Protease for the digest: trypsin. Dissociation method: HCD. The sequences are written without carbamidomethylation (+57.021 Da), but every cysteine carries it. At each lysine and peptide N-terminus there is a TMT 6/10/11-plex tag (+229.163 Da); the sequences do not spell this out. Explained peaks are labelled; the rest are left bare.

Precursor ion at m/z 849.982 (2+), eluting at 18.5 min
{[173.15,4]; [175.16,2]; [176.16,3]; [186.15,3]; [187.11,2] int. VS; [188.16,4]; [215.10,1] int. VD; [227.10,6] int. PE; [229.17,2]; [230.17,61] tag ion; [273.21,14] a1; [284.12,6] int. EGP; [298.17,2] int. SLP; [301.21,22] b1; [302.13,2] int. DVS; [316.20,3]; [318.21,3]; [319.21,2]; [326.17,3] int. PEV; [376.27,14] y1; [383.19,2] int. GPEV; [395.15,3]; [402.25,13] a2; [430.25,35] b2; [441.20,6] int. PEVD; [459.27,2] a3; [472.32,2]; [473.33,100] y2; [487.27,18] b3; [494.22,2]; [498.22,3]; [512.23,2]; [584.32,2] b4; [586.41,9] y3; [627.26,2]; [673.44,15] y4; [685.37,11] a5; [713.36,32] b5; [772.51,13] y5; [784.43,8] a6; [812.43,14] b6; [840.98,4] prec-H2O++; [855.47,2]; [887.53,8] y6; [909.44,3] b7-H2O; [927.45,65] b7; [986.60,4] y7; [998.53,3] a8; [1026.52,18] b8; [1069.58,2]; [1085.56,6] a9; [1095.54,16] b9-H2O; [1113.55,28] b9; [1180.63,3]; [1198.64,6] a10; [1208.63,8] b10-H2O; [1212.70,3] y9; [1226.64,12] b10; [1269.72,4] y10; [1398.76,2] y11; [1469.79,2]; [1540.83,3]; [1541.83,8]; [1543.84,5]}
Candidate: AEGPEVDVSLPK, almost certain
Formula: C70[13C]8H129N15[15N]2O24
Monoisotopic mass: 1697.9605 Da
Cleavages seen: 11 of 11
Measured neutral mass: 1697.949 Da
Residues whose order the peaks leave open: none